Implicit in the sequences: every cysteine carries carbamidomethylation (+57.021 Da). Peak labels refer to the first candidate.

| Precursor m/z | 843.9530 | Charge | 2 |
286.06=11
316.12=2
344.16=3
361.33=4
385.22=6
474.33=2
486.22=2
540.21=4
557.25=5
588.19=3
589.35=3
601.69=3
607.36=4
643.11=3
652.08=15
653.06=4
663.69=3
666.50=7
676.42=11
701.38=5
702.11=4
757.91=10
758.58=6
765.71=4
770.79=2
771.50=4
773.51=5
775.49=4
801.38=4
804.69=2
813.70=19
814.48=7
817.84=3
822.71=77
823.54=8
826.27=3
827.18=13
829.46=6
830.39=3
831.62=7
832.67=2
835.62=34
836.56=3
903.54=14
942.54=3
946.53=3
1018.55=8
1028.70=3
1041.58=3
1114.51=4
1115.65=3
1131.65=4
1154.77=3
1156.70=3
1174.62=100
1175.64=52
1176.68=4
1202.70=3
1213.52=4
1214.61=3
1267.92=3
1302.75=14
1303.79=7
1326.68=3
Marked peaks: {"b2": 286.06, "y3-NH3": 344.16, "y3": 361.33, "b3": 385.22, "y4": 474.33, "y11++": 652.08, "y12++": 701.38, "y13++": 757.91, "y7": 831.62, "y7 13C": 832.67, "y8": 946.53, "b9": 1114.51, "b9 13C": 1115.65, "y10-H2O": 1156.70, "y10": 1174.62, "y10 13C": 1175.64, "b10": 1213.52, "b10 13C": 1214.61, "y11": 1302.75, "y11 13C": 1303.79, "b11": 1326.68}
First choice: [Carbamyl]-EIVKPMDEEVIITK 0.85
Calculated mass: 1685.8910 Da | Error: +0.3 ppm | Share of listed intensity explained: 46% | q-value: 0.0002 | Residues whose order the peaks leave open: P5-M6, I12-K14

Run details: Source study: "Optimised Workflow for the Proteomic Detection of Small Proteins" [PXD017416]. The sample comes from Bacillus subtilis subsp. subtilis str. 168. Recorded for this sample: strain: 168 trp+; material: cells; extract: Lys-C digest; method: LTQ Orbitrap Elite, CID. For these spectra the fragmentation method was CID. Fragment masses are of low resolution, good to about 0.5 m/z.